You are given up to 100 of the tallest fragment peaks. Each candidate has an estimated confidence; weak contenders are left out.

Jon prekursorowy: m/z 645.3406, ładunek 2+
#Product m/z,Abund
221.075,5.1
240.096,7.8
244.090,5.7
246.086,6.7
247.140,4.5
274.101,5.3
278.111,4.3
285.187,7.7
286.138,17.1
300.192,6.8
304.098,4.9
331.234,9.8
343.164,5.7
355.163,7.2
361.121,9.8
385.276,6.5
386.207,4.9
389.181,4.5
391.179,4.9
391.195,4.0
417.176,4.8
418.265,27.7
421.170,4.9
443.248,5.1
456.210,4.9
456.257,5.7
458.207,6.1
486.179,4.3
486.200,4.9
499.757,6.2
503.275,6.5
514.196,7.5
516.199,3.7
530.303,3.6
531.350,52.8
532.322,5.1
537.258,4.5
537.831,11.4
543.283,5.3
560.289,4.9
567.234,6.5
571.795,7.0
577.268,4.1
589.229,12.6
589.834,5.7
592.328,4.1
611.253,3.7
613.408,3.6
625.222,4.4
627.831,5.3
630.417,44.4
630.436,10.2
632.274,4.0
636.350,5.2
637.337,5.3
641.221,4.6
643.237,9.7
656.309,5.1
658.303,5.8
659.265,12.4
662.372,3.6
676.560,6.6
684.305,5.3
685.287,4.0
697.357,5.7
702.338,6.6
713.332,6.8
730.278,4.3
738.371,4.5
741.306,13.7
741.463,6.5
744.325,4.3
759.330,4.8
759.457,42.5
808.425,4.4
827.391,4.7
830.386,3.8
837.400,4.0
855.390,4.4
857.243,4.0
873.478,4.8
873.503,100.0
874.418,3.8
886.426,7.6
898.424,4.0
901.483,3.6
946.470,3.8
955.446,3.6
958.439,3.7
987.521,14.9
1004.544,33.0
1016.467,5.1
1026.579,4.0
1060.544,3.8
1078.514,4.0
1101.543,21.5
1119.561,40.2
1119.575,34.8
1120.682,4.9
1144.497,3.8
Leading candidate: GLDMNEVLSLAK (0.99)
PTMs: none
Calculated mass: 1288.6697 Da
Matched intensity: 48%
Backbone bonds with an ion: 8 of 11
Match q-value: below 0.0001
Stretches of unproven order: G1-L2, L10-K12
Peak annotations:
873.503  y8
531.350  y5
630.417  y6
759.457  y7
1119.575  y10
1004.544  y9
418.265  y4
1101.543  y10-H2O
286.138  b3
987.521  y9-NH3
331.234  y3
643.237  b6-NH3
514.196  b5-NH3
300.192  internal-VLS
244.090  internal-NE
560.289  y10 2+
417.176  b4
759.330  b7
855.390  b8-NH3

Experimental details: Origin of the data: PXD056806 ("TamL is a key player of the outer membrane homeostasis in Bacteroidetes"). organism=Flavobacterium johnsoniae. Recorded for this sample: medium: CYE medium. The proteins underwent trypsin digestion. Instrument of acquisition: timsTOF Pro.